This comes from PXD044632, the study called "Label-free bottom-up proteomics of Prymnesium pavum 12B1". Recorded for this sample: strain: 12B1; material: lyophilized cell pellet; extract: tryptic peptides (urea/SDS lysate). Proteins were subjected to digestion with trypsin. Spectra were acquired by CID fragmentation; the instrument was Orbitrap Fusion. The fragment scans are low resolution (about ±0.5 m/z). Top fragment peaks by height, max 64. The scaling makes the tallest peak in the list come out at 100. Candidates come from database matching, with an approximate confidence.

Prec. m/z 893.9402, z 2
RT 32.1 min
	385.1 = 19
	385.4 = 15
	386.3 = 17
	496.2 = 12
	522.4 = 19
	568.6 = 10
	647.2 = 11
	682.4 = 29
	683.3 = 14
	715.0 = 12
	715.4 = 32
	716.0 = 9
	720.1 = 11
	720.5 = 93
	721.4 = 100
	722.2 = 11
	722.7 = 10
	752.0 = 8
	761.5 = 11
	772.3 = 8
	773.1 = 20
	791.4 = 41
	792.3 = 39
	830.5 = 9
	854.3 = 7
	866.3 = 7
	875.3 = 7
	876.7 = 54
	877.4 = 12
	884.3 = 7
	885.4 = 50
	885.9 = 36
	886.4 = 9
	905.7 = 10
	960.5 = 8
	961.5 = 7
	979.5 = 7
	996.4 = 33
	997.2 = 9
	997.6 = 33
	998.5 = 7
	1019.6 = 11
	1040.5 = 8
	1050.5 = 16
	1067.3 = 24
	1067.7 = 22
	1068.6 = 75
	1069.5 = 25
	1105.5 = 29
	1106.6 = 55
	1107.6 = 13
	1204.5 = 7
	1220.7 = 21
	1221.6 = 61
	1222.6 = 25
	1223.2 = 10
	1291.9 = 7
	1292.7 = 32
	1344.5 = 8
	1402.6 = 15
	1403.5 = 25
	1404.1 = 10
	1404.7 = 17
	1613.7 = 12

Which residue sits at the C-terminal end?
Arginine, i.e. R.

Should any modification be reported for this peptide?
Nope.

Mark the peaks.
y3 or b8 2+ = 385.1 | b5 = 496.2 | y4 = 522.4 | b7 = 682.4 | b7 isotope = 683.3 | y13 2+ = 715.0 | y6 = 720.5 | y14 2+ = 772.3 | y7 = 791.4 | b9-NH3 = 866.3 | prec-H2O 2+ = 885.4 | prec-NH3 2+ = 885.9 | b10-NH3 = 979.5 | b10 = 996.4 | b11-NH3 = 1050.5 | b11 = 1067.3 | y10 = 1105.5 | y11 = 1220.7 | y12 = 1291.9 | b14 = 1402.6

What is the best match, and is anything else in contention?
AATDHADSNLAPTHPIR
Reliability: 99%

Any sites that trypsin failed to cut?
No, none.